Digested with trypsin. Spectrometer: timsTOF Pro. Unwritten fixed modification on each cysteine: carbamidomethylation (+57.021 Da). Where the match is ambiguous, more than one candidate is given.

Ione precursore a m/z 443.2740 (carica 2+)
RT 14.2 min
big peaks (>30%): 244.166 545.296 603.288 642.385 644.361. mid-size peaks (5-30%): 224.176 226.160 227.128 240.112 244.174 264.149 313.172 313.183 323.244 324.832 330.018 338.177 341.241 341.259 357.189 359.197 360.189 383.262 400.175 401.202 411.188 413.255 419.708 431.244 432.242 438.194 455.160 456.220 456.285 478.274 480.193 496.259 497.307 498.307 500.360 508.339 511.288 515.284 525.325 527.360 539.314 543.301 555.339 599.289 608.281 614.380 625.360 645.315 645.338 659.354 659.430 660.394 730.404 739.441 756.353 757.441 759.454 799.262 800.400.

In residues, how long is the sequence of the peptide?
Length: 8 residues.

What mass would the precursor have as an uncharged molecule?
It is 884.533 Da, since (m/z − 1.00728) × 2 gives that value.

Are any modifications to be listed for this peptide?
None to report.

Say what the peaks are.
244.166: y2 +PK
359.197: y3 +D
545.296: y5 +SV
644.361: y6 +V
757.441: y7 +I
341.259: b3 +KIV
527.360: b5 +SV
642.385: b6 +D
739.441: b7 +P
264.149: y5-H2O++
224.176: b2-H2O
323.244: b3-H2O
625.360: b6-NH3
313.183: b6-NH3++
401.202: int(VSVD)

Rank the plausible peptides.
KIVSVDPK (99%)